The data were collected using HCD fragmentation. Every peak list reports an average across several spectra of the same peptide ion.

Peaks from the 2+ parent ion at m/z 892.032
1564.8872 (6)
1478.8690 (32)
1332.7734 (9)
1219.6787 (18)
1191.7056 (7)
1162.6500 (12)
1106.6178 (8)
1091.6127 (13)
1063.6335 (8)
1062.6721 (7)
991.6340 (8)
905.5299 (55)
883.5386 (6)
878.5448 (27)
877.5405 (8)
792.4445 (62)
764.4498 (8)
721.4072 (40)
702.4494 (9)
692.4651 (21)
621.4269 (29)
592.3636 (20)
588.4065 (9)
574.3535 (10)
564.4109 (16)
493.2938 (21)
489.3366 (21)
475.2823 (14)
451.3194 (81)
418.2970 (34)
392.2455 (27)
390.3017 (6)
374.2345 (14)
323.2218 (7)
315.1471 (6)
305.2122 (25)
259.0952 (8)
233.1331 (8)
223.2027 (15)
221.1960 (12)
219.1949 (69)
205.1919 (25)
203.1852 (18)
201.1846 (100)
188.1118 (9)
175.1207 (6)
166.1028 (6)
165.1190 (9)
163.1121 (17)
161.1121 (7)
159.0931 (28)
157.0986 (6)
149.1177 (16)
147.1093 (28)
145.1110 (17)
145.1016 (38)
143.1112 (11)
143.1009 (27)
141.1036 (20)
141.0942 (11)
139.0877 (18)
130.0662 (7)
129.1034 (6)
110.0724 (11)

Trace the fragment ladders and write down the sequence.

Charge 2+ and m/z 892.032 put the neutral mass of the precursor at 1782.049 Da.

Series: y; read from: C-terminus; start: water plus a proton (19.018):
y1 451.3194: +432.3016 = K(+304.21)
y2 564.4109: +113.0915 = L/I
y3 621.4269: +57.0160 = G
y4 692.4651: +71.0382 = A
y5 878.5448: +186.0797 = W
y6 991.6340: +113.0892 = L/I
y7 1062.6721: +71.0381 = A
y8 1191.7056: +129.0335 = E
What is left from the last y ion to MH+: 591.35 = a gap consistent with M + R, or T + W, after taking off the terminal +304.21

b fragments, read from the N-terminus, starting with one proton (1.007):
b1 392.2455: +391.2382 = S with the terminal +304.21
b2 493.2938: +101.0483 = T
b3 592.3636: +99.0698 = V
b4 721.4072: +129.0436 = E
b5 792.4445: +71.0373 = A
b6 905.5299: +113.0854 = L/I
b7 1091.6127: +186.0828 = W
b8 1162.6500: +71.0373 = A
b9 1219.6787: +57.0287 = G
b10 1332.7734: +113.0947 = L/I
Subtract the last b ion from the whole peptide (MH+, less water): 432.27 = K(+304.21)

Sequence matched: [iTRAQ8plex]-STVEAIWAGIK[iTRAQ8plex] (theoretical mass 1782.050 Da). Caveat: nothing in these steps tells L from I.

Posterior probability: 0.99
Labelled peaks: 159.0931 (imm. W), 305.2122 (cleaved tag), 315.1471 (int(WAG)), 392.2455 (b1), 451.3194 (y1), 475.2823 (b2-H2O), 493.2938 (b2), 564.4109 (y2), 574.3535 (b3-H2O), 592.3636 (b3), 621.4269 (y3), 692.4651 (y4), 721.4072 (b4), 764.4498 (a5), 792.4445 (b5), 877.5405 (a6), 878.5448 (y5), 883.5386 (precursor-NH3^2+), 905.5299 (b6), 991.6340 (y6), 1062.6721 (y7), 1091.6127 (b7), 1162.6500 (b8), 1191.7056 (y8), 1219.6787 (b9), 1332.7734 (b10)